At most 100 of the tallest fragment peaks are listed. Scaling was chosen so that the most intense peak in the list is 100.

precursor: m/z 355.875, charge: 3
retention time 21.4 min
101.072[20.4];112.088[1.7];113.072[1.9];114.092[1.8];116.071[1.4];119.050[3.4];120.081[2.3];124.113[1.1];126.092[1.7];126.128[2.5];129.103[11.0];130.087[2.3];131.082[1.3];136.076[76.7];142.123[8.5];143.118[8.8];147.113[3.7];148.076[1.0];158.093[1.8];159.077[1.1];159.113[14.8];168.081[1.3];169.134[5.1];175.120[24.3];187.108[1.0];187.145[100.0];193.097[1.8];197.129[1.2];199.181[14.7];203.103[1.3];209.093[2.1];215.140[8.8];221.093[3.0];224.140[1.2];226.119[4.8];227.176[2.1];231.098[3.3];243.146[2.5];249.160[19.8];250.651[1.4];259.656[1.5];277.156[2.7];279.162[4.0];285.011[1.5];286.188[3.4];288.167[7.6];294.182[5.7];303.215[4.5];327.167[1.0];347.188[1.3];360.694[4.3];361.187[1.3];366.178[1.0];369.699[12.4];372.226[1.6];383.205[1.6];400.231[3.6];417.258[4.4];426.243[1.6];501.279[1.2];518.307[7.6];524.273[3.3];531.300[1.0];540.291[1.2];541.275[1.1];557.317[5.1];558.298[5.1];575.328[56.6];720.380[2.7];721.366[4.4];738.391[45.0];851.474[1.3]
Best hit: TLIYGTNKR (confidence 0.99)
Mods: none
Theoretical neutral mass: 1064.5978 Da
Bond coverage: 7 of 8
Taxon: Equus caballus
Observed mass: 1064.603 Da
Residues whose order the peaks leave open: T1-L2
Fragment annotation:
- immonium R-NH3, 112.088
- internal GT-CO, 131.082
- immonium Y, 136.076
- y1-NH3+, 158.093
- internal GT, 159.077
- y1+, 175.120
- a2+, 187.145
- internal YG-CO, 193.097
- b2-H2O+, 197.129
- internal LI-CO, 199.181
- b2+, 215.140
- internal YG, 221.093
- internal LI, 227.176
- internal NK, 243.146
- internal IY-CO, 249.160
- y4-H2O++, 250.651
- y4++, 259.656
- internal IY, 277.156
- y5-H2O++, 279.162
- y2-NH3+, 286.188
- y5++, 288.167
- y2+, 303.215
- y6-H2O++, 360.694
- y6-NH3++, 361.187
- y6++, 369.699
- y3-NH3+, 400.231
- y3+, 417.258
- y7++, 426.243
- y4-NH3+, 501.279
- y4+, 518.307
- y5-H2O+, 557.317
- y5-NH3+, 558.298
- y5+, 575.328
- y6-H2O+, 720.380
- y6-NH3+, 721.366
- y6+, 738.391
- y7+, 851.474

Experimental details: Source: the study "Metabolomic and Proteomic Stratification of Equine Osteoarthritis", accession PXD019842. Sampled organism(s): Equus caballus. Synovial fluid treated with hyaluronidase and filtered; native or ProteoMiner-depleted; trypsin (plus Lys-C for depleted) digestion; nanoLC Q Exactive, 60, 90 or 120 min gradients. Sample conditions: material: synovial fluid; extract: native (no depletion). Proteolytic enzyme: trypsin. Measured on Q Exactive.